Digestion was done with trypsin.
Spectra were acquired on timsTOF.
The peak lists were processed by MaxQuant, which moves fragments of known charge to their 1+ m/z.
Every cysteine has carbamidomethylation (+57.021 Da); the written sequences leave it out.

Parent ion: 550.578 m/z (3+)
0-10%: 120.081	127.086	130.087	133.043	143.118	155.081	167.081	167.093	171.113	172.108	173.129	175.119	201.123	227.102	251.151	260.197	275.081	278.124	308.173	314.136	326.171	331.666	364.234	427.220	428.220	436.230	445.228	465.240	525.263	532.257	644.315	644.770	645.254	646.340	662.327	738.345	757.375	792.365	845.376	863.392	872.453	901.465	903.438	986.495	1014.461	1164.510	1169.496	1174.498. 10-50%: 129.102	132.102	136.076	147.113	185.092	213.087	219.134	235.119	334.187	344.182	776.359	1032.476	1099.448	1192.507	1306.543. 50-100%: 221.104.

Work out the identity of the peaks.
132.102 -> y1 +L, 344.182 -> y3 +PD, 235.119 -> b2 +HP, 662.327 -> b6, 331.666 -> b6++, 903.438 -> b9 +PSG, 1032.476 -> b10 +E, 1192.507 -> b11 +C, 1306.543 -> b12 +N, 326.171 -> y3-H2O, 644.315 -> b6-H2O, 1014.461 -> b10-H2O, 1174.498 -> b11-H2O, 644.770 -> b12-H2O++, 1164.510 -> a11, 133.043 -> immonium C(cam)

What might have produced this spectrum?
HPSKPDPSGECNPDL (confident, 99%)

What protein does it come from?
Histone-binding protein RBBP4 (Rbbp4, Q60972), residues 157 to 171.